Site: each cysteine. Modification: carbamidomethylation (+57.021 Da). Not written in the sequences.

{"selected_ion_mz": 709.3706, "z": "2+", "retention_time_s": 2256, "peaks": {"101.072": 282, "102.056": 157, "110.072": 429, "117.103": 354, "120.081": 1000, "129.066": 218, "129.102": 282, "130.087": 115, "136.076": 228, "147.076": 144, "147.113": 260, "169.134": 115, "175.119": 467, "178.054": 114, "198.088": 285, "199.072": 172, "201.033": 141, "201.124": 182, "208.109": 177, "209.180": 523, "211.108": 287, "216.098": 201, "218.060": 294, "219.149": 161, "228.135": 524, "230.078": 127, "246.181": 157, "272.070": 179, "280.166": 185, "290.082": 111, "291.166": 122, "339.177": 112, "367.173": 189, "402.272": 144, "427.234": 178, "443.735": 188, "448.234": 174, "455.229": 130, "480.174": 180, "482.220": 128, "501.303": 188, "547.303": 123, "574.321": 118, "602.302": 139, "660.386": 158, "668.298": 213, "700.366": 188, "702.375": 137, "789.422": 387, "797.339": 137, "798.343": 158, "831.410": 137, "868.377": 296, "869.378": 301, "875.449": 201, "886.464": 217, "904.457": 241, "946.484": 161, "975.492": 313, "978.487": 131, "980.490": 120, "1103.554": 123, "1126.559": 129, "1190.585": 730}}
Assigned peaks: 101.07: a(1) | 120.08: imm(F) | 129.10: y(1)-H2O | 130.09: y(1)-NH3 | 147.11: y(1) | 208.11: b(2)-H2O | 230.08: internal GDG | 246.18: y(2) | 402.27: y(4) | 455.23: b(4)-NH3 | 574.32: y(6) | 700.37: precursor-H2O(2+) | 875.45: y(9) | 946.48: y(10)
Proposed peptide: QPVFASDVGDGVVK (highly likely, 85%)
Elemental formula: C63H100N16O21
Calculated monoisotopic mass: 1416.7249 Da
Mass error: +1.2 ppm
Matched intensity: 23%
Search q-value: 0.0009
Measured neutral mass: 1416.727 Da

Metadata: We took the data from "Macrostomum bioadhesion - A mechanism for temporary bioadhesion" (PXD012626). The sample was obtained from Macrostomum lignano. Sample conditions: strain: DV1; material: tail tissue; extract: deglycosylated. Protein digestion was performed with trypsin. These are HCD spectra acquired on Q Exactive.